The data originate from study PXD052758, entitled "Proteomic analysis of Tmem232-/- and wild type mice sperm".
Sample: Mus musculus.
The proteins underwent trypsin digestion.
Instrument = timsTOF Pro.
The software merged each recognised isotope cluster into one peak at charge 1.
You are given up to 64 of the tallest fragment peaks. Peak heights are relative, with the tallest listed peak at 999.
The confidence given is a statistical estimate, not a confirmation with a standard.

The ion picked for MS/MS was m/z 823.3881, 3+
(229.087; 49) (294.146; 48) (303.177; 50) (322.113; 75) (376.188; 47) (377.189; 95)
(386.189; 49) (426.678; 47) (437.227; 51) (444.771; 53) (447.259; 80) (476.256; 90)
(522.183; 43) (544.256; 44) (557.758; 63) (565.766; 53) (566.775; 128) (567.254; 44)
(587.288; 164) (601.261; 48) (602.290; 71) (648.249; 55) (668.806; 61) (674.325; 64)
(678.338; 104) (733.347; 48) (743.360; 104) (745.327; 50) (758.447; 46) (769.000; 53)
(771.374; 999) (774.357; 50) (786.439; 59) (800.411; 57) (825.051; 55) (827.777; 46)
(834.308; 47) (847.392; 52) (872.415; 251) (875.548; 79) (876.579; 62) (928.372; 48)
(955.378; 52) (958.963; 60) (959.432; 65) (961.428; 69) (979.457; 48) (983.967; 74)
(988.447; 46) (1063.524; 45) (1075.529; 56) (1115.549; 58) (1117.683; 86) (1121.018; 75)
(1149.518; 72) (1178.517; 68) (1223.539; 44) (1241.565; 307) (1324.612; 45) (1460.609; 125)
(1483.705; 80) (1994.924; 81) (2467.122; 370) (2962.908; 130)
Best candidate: FIDVPTLC(cam)EMLNYTPSPSNNR
Certainty: fairly high, 90%
Molecular formula: C107H166N28O35S2
Theoretical neutral mass: 2467.1512 Da
Explained intensity: 35%
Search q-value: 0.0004
Species: Mus musculus
Neutral mass: 2467.142 Da
Stretches of unproven order: F1-D3, V4-L7, C8-E9, M10-L11, N12-Y13, P17-R21
Fragment annotation: y7 = 771.374, y8 = 872.415, y5 = 587.288, y7-H2O 2+ = 377.189, y10 = 1149.518, y6 = 674.325, b7 = 786.439, b9 = 1075.529, y7 2+ = 386.189, internal-PTLC(cam)E = 601.261, y5 2+ = 294.146, b3 = 376.188, a7 = 758.447, y17-H2O 2+ = 988.447